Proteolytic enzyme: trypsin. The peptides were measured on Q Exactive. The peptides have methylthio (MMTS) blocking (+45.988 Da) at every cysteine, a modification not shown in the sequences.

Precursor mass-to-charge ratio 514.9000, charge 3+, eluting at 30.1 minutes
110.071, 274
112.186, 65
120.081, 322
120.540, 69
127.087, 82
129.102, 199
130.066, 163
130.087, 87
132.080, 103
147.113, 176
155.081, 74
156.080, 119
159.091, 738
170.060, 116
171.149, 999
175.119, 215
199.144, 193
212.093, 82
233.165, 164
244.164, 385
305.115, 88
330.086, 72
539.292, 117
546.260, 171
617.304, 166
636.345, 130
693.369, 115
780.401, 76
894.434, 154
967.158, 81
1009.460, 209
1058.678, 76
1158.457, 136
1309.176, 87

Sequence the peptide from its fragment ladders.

The uncharged mass of the precursor at m/z 514.9000 (3+) is 1541.678 Da.

y series, reading in from the C-terminus, initial value water plus a proton (19.018):
y1 147.113: +128.095 = K
y2 244.164: +97.051 = P
y ion 539.292: +295.128 = a stretch that the mass alone does not identify
y ion 636.345: +97.053 = P
y ion 693.369: +57.024 = G
y ion 780.401: +87.032 = S
y ion 894.434: +114.033 = tentatively N, or G + G
y ion 1009.460: +115.026 = D
y ion 1158.457: +148.997 = C(+45.99)
Delta mass, final y ion to intact peptide (MH+): 384.23 = a stretch that the mass alone does not identify

These steps get as far as [384.23]CD[114.033]SGP[295.128]PK, leaving the gaps open.

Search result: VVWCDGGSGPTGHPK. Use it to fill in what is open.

VVW accounts for the 384.23 gap (calc. 384.216).
GG accounts for the 114.033 gap (calc. 114.043).
TGH accounts for the 295.128 gap (calc. 295.128).
The peptide's calculated mass is 1541.676 Da.

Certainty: 99%
Peak assignments: 147.11 = y1 +K | 244.16 = y2 +P | 539.29 = y5 +TGH | 636.35 = y6 +P | 693.37 = y7 +G | 780.40 = y8 +S | 894.43 = y10 +GG | 1009.46 = y11 +D | 1158.46 = y12 +C | 199.14 = b2 +VV | 129.10 = y1-H2O | 130.09 = y1-NH3 | 171.15 = a2 | 127.09 = internal-GP-CO | 155.08 = internal-GP | 110.07 = immonium H | 159.09 = immonium W